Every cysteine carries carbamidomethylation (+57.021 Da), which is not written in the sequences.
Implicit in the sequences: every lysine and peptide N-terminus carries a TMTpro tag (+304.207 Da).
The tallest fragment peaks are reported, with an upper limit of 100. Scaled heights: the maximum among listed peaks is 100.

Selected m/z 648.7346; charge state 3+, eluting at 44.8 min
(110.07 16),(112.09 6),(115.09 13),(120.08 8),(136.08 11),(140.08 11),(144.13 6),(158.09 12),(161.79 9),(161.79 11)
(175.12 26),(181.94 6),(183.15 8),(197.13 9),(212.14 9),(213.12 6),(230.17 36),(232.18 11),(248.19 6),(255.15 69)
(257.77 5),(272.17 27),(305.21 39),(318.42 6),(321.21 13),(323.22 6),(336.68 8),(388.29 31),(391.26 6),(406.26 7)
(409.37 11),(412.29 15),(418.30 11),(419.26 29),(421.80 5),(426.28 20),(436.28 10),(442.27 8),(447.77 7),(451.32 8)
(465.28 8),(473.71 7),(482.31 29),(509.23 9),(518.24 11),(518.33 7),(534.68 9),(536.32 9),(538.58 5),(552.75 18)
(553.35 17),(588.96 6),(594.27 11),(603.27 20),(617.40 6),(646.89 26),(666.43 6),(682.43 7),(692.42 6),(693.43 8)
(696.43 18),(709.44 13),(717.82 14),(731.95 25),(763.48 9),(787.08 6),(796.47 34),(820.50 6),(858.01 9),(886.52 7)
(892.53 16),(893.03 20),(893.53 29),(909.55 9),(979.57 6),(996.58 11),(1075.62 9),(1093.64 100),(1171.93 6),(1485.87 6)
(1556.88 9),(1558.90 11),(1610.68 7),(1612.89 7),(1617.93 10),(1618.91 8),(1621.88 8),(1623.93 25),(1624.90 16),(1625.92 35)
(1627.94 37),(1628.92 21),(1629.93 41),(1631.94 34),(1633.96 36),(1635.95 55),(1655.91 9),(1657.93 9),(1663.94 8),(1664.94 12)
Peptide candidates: {"NKPSLSGVAPLPR": "secure"}
Modifications: only the fixed ones
Chemical formula: C75[13C]14H152N20[15N]4O23
Calculated monoisotopic mass: 1943.1813 Da
Precursor mass error: +0.3 ppm
Intensity explained: 38%
Cleavages seen: 11 of 12
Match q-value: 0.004
From protein: Host cell factor 1 (HCFC1, P51610)
Residues: 243-255
Organism: Homo sapiens
Peptide ends: one end was not made by the enzyme
Order not fixed by the main ion series: P10-L11
Peak labels:
1093.64 y11
255.15 y2-17
305.21 tag ion
796.47 y8
482.31 y4
419.26 b1
272.17 y2
646.89 b7(2+)
175.12 y1
731.95 b9(2+)
426.28 b2(2+)
696.43 b8(2+)
553.35 y5
892.53 y9-17
709.44 y7
158.09 y1-17
996.58 y10
909.55 y9
1075.62 y11-18
763.48 y12(2+)
536.32 y5-17
465.28 y4-17
518.33 b4(2+)
112.09 imm. R-17
617.40 int KPS
391.26 a1
979.57 y10-17

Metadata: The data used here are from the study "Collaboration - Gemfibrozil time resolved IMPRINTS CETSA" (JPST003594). The analysed material came from Homo sapiens. Time-resolved IMPRINTS-CETSA (thermal shift proteomics) study of PC3 prostate cancer cells treated with 1 mM gemfibrozil, to find proteins whose thermal stability changes over time after treatment. DMSO control and four treatment times (30 min, 2 h, 6 h, 12 h) in three biological replicates were TMT16-multiplexed per heating temperature and fractionated before LC-MS. Sample details: strain: PC3; fraction: 18. Proteolysis: trypsin. The peptide ions were fragmented by HCD; the mass spectrometer was Q Exactive.